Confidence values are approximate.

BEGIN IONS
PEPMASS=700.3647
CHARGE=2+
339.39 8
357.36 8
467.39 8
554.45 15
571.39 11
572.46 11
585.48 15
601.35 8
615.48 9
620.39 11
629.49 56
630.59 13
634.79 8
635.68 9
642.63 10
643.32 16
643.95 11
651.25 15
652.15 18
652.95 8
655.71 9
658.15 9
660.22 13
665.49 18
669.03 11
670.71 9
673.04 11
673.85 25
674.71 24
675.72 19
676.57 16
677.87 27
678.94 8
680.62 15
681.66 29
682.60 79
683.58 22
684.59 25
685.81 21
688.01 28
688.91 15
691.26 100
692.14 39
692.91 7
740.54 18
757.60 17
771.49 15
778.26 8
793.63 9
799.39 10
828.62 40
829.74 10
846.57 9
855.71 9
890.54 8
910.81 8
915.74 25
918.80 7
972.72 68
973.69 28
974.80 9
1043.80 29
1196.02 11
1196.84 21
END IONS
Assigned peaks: 629.49 y7, 757.60 y8, 828.62 y9, 915.74 y10, 972.72 y11, 1043.80 y12, 643.32 b8, 771.49 b9, 1196.84 b14, 740.54 y8-NH3, 339.39 b4-H2O, 467.39 b6-H2O, 554.45 b7-H2O or y6-H2O, 572.46 b7 or y6, 615.48 y14 2+ or a8, 691.26 prec-H2O 2+, 630.59 y7 isotope, 829.74 y9 isotope, 973.69 y11 isotope
Match: LGAN(deam)AGSAQGPTGLGK (confidence 0.98)
Mods: deamidation on N4
Elemental formula: C58H98N18O22
Calculated monoisotopic mass: 1398.7103 Da
Precursor error: +3.2 ppm
Matched intensity: 42%
Bond coverage: 7 of 15
Protein match: Photosystem II CP43 reaction center protein (psbC, C7B2K3)
Measured neutral mass: 1398.715 Da

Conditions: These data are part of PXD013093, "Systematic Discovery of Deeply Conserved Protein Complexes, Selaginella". Derived from Selaginella moellendorffii. Native extract in Tris/NaCl/NP40 buffer; SEC or triple-column ion exchange (PolyWax, PolyWax, PolyCAT) HPLC fractionation; SP3 or ultrafiltration buffer exchange, reduction/alkylation, trypsin digest, C18 desalting; 75 min data-dependent LC-MS/MS on Orbitrap Fusion/Lumos. Experimental condition: run type: fraction series; material: green tissue; extract: native protein extract, size exclusion chromatography; fraction: SEC fraction 12. Protease used: trypsin. Measured on Orbitrap Fusion Lumos. The fragment scans are low resolution (about ±0.5 m/z).